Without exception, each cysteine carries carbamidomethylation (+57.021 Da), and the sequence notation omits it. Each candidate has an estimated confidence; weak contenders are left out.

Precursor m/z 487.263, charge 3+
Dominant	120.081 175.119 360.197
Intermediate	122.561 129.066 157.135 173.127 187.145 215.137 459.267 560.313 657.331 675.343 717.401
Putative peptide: AGVTTLELDTVANR [90%]
Modifications: none
Molecular formula: C61H106N18O23
Monoisotopic mass: 1458.7678 Da
Assigned peaks: 129.07 b2; 175.12 y1; 187.15 int. TL-CO; 215.14 int. TL; 360.20 y3; 459.27 y4; 560.31 y5; 657.33 y6-H2O; 675.34 y6

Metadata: Sample from Microbacterium sp. Sample details: strain: HG3. Protein digestion was performed with trypsin. The instrument in this experiment was Q Exactive HF.